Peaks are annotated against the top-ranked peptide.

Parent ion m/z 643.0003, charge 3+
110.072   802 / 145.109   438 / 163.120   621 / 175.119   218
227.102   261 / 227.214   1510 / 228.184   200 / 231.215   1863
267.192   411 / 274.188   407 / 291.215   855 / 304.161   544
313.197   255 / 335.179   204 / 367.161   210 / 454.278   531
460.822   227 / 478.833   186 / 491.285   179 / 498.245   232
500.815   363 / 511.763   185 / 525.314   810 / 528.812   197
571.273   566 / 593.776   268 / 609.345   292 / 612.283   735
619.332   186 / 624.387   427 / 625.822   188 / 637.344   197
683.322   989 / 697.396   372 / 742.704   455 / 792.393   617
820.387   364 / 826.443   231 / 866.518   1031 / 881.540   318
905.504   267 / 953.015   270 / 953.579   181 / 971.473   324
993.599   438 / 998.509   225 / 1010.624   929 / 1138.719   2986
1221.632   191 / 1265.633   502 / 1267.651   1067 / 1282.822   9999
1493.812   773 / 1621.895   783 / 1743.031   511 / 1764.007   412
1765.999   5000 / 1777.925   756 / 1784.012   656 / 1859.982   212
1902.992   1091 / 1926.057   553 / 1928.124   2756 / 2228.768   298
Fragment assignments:
291.215 → y1
454.278 → y2
525.314 → y3
624.387 → y4
498.245 → b3
612.283 → b4
683.322 → b5
820.387 → b6
274.188 → y1-NH3
593.776 → b10-H2O++
792.393 → a6
110.072 → immonium H
145.109 → cleaved tag
Matches:
1. (itraq4)-DTHNAHPEGTVVAYK(itraq4), good, 90%
Mass error: -2.5 ppm
Intensity explained: 15%
Cleavages seen: 8 of 14
Source protein: Phosphoribosylformylglycinamidine synthase (purL, Q5F7J4)
Position in protein: 242-256
Measured neutral mass: 1925.979 Da

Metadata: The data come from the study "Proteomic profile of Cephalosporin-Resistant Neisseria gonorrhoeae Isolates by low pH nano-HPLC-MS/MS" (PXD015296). Source organism: Neisseria gonorrhoeae. Enzymatic digestion was performed using trypsin. Data were collected on Q Exactive.